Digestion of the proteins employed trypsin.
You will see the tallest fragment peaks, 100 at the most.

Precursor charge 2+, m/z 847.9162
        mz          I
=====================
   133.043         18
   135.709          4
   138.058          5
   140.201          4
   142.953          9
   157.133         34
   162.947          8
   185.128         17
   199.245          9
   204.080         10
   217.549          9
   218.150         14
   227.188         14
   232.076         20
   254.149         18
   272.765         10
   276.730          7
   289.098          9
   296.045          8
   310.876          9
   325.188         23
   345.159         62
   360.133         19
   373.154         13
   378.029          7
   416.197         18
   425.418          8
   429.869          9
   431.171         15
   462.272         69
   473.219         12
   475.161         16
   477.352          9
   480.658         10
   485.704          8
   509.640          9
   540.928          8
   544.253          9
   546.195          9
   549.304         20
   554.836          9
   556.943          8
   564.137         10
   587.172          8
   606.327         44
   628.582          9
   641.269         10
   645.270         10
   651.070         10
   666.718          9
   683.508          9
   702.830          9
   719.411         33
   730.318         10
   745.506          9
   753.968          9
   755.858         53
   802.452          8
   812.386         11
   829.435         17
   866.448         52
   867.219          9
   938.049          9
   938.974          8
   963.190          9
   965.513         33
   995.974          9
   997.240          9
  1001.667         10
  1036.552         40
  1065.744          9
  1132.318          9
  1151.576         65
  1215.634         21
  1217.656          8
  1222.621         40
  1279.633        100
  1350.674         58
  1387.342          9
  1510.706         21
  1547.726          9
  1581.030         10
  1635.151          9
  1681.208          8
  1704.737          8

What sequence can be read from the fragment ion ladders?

Precursor m/z = 847.9162, charge = 2+, neutral mass = 1693.818 Da.

Here is the y series, read from the C-terminus and starting from water plus a proton (19.018):
y2 218.150: +199.132 = a gap that fits A + K (order open)
y4 462.272: +244.122 = a gap that fits F + P, or L/I + M (order open)
y5 549.304: +87.032 = S
y6 606.327: +57.023 = G
y7 719.411: +113.084 = L/I
y8 866.448: +147.037 = M(+15.99)
y9 965.513: +99.065 = V
y10 1036.552: +71.039 = A
y11 1151.576: +115.024 = D
y12 1222.621: +71.045 = A
y13 1279.633: +57.012 = G
y14 1350.674: +71.041 = A
y15 1510.706: +160.032 = C(+57.02)
From: last y ion; to: whole peptide (MH+); difference: 184.12 = a gap that fits A + L/I (order open)

b ions in order from the N-terminus, measured from a proton (1.007):
b2 185.128: +184.121 = a gap that fits A + L/I (order open)
b3 345.159: +160.031 = C(+57.02)
b4 416.197: +71.038 = A
b5 473.219: +57.022 = G
b6 544.253: +71.034 = A
b 730.318: +186.065 = a gap that fits W, or A + D, or E + G (order open)

Partial sequence: [gap 184.121]C[Carbamidomethyl]AGADAVM[Oxidation]LGS[gap 244.122][gap 199.132]. L is written for L/I.

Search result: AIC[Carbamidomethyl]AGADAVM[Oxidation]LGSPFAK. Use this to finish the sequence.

184.121: AI, 184.121 by calculation
244.122: PF, 244.121 by calculation
199.132: AK, 199.132 by calculation
Calculated mass 1693.817 Da; observed 1693.818 Da.

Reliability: 99%
Fragment annotation:
m/z 218.15: y2
m/z 462.27: y4
m/z 549.30: y5
m/z 606.33: y6
m/z 719.41: y7
m/z 866.45: y8
m/z 965.51: y9
m/z 1036.55: y10
m/z 1151.58: y11
m/z 1222.62: y12
m/z 1279.63: y13
m/z 1350.67: y14
m/z 1510.71: y15
m/z 755.86: y15(2+)
m/z 185.13: b2
m/z 345.16: b3
m/z 416.20: b4
m/z 473.22: b5
m/z 544.25: b6
m/z 730.32: b8
m/z 802.45: y8-CH4SO
m/z 1215.63: y13-CH4SO
m/z 641.27: b7-H2O
m/z 157.13: a2
m/z 204.08: internal C[Carbamidomethyl]A-CO
m/z 232.08: internal C[Carbamidomethyl]A
m/z 289.10: internal C[Carbamidomethyl]AG
m/z 360.13: internal C[Carbamidomethyl]AGA
m/z 133.04: Imm-C(cam)